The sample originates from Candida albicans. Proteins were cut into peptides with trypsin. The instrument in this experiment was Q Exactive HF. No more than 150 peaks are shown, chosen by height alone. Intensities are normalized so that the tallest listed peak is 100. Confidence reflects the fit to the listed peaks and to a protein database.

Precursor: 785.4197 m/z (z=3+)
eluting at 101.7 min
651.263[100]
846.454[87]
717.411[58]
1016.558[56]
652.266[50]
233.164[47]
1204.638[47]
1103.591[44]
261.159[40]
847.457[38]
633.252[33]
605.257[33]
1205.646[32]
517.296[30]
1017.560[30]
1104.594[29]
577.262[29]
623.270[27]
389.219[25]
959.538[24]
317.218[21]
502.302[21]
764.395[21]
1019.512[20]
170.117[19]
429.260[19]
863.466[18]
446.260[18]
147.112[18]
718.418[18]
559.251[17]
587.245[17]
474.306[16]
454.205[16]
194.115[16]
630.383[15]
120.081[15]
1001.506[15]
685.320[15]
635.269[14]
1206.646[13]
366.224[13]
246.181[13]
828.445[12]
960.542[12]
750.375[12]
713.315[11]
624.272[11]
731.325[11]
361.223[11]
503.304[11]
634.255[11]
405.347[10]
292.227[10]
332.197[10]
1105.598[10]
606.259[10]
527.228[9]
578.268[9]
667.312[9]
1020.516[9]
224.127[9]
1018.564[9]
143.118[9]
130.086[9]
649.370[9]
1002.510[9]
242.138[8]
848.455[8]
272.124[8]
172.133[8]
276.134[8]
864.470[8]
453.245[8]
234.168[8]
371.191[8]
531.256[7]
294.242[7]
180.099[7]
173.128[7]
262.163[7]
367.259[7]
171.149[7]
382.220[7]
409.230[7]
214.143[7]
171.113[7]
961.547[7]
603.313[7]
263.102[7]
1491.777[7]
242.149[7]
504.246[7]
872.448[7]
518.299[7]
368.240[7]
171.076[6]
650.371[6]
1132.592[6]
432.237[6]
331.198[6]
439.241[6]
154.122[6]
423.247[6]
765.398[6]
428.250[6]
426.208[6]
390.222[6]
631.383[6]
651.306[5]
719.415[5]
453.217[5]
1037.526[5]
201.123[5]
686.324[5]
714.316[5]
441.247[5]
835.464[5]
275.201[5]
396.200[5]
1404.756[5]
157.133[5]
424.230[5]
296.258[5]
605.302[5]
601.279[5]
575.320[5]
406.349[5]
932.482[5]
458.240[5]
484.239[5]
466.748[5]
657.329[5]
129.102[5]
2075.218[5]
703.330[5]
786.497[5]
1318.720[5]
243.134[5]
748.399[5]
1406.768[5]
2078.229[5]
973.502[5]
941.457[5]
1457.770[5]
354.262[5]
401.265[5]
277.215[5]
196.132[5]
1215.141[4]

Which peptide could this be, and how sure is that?
IFAGIFDVSSITSGIESLAEAVK (99%)

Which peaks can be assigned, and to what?
y1 147.112 | y2 246.181 | y3 317.218 | y4 446.260 | y5 517.296 | y6 630.383 | y7 717.411 | y8 846.454 | y9 959.538 | y10 1016.558 | y11 1103.591 | y12 1204.638 | y14 1404.756 | y15 1491.777 | b2 261.159 | b3 332.197 | b4 389.219 | b5 502.302 | b6 649.370 | b7 764.395 | b8 863.466 | b10 1037.526 | y1-H2O 129.102 | y1-NH3 130.086 | y4-H2O 428.250 | y8-H2O 828.445 | b9-H2O 932.482 | b10-H2O 1019.512 | b11-H2O 1132.592 | a2 233.164 | a4 361.223 | a5 474.306 | a8 835.464 | int(GI-CO) 143.118 | int(GI) 171.113 | int(SI-CO) 173.128 | int(SI) 201.123 | int(AGI) 242.149 | int(IE) 243.134 | int(FD) 263.102 | int(AEA) 272.124 | int(FAG) 276.134 | int(AEAV) 371.191 | Imm-F 120.081 | a2 isotope 234.168 | b2 isotope 262.163 | b4 isotope 390.222 | b5 isotope 503.304 | y5 isotope 518.299 | y6 isotope 631.383 | b6 isotope 650.371 | y7 isotope 718.418 | y7 2nd isotope 719.415 | b7 isotope 765.398 | y8 isotope 847.457 | y8 2nd isotope 848.455 | b8 isotope 864.470 | y9 isotope 960.542 | y9 2nd isotope 961.547 | y10 isotope 1017.560 | y10 2nd isotope 1018.564 | b10-H2O isotope 1020.516 | y11 isotope 1104.594 | y11 2nd isotope 1105.598 | y12 isotope 1205.646 | y12 2nd isotope 1206.646

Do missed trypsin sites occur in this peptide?
Count: 0.

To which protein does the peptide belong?
Cell surface mannoprotein MP65 (MP65, Q59XX2), residues 182 to 204.

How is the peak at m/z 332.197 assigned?
The ion observed at m/z 332.197 is b3. It represents the first 3 residues (IFA), charge 1+.